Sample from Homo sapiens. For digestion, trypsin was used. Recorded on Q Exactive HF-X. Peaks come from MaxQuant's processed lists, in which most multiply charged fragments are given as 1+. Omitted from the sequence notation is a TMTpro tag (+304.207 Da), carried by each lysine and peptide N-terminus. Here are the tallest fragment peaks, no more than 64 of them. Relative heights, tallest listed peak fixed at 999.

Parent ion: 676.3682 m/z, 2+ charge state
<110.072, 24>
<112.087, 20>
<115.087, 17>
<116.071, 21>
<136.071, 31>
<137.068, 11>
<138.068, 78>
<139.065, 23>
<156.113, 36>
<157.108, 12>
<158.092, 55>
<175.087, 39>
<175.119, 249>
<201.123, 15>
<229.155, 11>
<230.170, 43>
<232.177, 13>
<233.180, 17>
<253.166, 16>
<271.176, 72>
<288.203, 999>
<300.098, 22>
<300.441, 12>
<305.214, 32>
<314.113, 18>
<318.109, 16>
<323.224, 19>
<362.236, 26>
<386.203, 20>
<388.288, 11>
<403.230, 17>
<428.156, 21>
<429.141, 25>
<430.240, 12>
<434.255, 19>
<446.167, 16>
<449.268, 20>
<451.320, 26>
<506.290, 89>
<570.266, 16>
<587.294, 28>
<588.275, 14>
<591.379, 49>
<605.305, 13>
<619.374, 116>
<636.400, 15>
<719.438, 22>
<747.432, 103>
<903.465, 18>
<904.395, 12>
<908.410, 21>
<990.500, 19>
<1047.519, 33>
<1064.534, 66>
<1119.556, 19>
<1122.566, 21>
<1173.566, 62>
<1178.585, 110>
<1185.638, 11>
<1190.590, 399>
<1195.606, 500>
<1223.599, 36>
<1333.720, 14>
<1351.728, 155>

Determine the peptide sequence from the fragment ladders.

The precursor ion (m/z 676.3682, charge 2+) has a neutral mass of 1350.722 Da.

The y-ion series, read from the C-terminus, with a start of 19.018 (water plus a proton):
y1 175.119: +156.101 = R
y2 288.203: +113.084 = L/I
y3 403.230: +115.027 = D
y? 605.305: +202.075 = a gap that may be A + M, or C + V, or D + S (this step gives no order)
y? 903.465: +298.160 = a stretch that the mass alone does not identify
y? 990.500: +87.035 = S
Mass difference, last y ion to MH+: 361.23 = G with the terminal +304.21

b series, reading in from the N-terminus, initial value a proton (1.007):
b1 362.236: +361.229 = G with the terminal +304.21
b2 449.268: +87.032 = S
b3 506.290: +57.022 = G
b4 619.374: +113.084 = L/I
b5 747.432: +128.058 = Q
b7 1064.534: +317.102 = a gap that may be M + W (this step gives no order)
The whole peptide (MH+ - H2O) lies 269.18 above the last b ion, matching a gap that may be L/I + R (this step gives no order)

Sequence with mass gaps: GSGLQ<gap 202.075>DLR. L = Leu or Ile.

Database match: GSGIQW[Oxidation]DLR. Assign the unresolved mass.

Gap 202.075 -> W[Oxidation] (202.074)
The peptide's calculated mass is 1350.722 Da.

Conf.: 0.90
Explained peaks:
288.203	y2
175.119	y1
1351.728	precursor
619.374	b4
747.432	b5
506.290	b3
271.176	y2-NH3
1064.534	b7
158.092	y1-NH3
591.379	a4
305.214	whole tag
587.294	y4-H2O
362.236	b1
719.438	a5
112.087	imm R-NH3
386.203	y3-NH3
449.268	b2
990.500	y8
903.465	y7
403.230	y3
446.167	internal-QW[Oxidation]D
318.109	internal-W[Oxidation]D
588.275	y4-NH3
605.305	y4
157.108	y1-H2O